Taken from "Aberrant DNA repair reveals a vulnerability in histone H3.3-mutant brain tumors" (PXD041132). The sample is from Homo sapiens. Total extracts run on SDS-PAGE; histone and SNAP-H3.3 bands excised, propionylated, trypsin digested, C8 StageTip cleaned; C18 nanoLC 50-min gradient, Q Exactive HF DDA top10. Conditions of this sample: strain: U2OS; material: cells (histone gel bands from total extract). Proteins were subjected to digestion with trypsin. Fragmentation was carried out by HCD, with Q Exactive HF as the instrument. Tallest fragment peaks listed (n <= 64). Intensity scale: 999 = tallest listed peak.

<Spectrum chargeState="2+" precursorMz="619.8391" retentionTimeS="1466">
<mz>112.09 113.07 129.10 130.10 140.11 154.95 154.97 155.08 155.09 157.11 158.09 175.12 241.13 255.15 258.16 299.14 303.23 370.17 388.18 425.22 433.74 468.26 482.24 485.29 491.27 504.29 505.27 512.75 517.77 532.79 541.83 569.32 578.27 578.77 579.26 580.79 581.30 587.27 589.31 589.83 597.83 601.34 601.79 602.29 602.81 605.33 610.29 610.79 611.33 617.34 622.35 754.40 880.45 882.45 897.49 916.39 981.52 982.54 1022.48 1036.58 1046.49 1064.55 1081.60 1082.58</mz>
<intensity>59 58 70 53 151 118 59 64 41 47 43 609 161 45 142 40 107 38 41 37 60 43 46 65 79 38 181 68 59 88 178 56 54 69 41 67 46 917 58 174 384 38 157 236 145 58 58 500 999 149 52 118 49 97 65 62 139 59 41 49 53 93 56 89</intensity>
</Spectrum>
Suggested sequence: TRVQHGSNK[Propionyl]R, 90%
Monoisotopic mass: 1237.6640 Da; Precursor mass error: -0.3 ppm; Share of listed intensity explained: 39%; Bond coverage: 7 of 9; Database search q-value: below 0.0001; Precursor neutral mass: 1237.664 Da; Order taken from the database: G6-N8
Assignments:
112.09	Imm-R-NH3
157.11	y_1-H2O
158.09	y_1-NH3
175.12	y_1
241.13	b_2-NH3
258.16	b_2
468.26	b_4-NH3
485.29	b_4
491.27	y_8++
532.79	b_9++
569.32	y_9++
605.33	b_5-NH3
611.33	precursor-NH3++
617.34	y_5
622.35	b_5
754.40	y_6
880.45	b_8
882.45	y_7
981.52	y_8
1064.55	b_9